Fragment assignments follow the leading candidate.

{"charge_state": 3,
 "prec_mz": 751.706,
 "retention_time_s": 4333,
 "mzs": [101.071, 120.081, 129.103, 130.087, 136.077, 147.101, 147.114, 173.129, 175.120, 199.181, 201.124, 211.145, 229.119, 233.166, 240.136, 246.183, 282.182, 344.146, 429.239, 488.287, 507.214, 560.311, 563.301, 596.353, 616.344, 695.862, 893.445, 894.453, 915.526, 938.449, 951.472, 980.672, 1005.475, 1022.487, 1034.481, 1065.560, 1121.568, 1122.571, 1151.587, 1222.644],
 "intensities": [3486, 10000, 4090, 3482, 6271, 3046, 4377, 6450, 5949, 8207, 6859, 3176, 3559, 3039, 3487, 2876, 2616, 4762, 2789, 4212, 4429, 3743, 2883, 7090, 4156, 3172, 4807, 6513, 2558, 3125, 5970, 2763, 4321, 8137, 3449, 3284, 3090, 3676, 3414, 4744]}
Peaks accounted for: y1 (175.120); y4 (488.287); y5 (616.344); y7 (893.445); y8 (1022.487); y9 (1121.568); b4 (429.239); y8-NH3 (1005.475); a2 (199.181); internal-DID (344.146); immonium Q (101.071); immonium F (120.081); immonium Y (136.077); y9 isotope (1122.571)
Top hit: IISDIDNFDVVENYQALER
Confidence: highly likely, 90%
Mods: none; Explained intensity: 41%; Bond coverage: 7 of 18; Protein's organism: Saccharomyces cerevisiae; Observed mass: 2252.096 Da; Order taken from the database: I1-D4, I5-V10, N13-Y14, A16-E18

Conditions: The biological source of the sample is Saccharomyces cerevisiae. Conditions of this sample: material: mitochondria; genotype: wild type; method: Orbitrap Exploris 480, DDA positive mode. The peptides result from digestion with trypsin. Fragmentation type: HCD.